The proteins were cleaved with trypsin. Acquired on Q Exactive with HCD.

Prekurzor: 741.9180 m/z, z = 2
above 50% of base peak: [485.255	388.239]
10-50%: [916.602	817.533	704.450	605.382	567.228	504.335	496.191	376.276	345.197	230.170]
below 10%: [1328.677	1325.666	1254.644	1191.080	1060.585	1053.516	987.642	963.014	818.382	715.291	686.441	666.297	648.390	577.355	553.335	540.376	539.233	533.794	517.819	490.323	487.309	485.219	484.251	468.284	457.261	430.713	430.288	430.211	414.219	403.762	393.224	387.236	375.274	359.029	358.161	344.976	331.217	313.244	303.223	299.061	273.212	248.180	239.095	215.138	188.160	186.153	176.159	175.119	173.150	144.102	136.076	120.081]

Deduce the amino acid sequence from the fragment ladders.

Precursor (2+) at m/z 741.9180: neutral mass 1481.821 Da.

y ions: C-terminus first, starting mass water plus a proton (19.018):
y1 376.276: +357.258 = K(+229.16)
y2 504.335: +128.059 = Q
y3 605.382: +101.047 = T
y4 704.450: +99.068 = V
y5 817.533: +113.083 = L/I
y6 916.602: +99.069 = V
y7 987.642: +71.040 = A
MH+ - last y ion: 495.19 = a stretch of undetermined residues

b series, read from the N-terminus, beginning at a proton (1.007):
b1 345.197: +344.190 = D with the terminal +229.16
b2 496.191: +150.994 = C(+47.98)
b3 567.228: +71.037 = A
b4 666.297: +99.069 = V

The match is the peptide (+229.16)-DC(+47.98)AVIVTQK(+229.16). Its calculated mass is 1481.817 Da. These steps cannot tell L from I.

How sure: good
Fragment assignments: 230.17: intact tag, 345.20: b1, 376.28: y1, 487.31: y2-NH3, 496.19: b2, 504.34: y2, 539.23: a3, 567.23: b3, 605.38: y3, 666.30: b4, 686.44: y4-H2O, 704.45: y4, 817.53: y5, 916.60: y6, 987.64: y7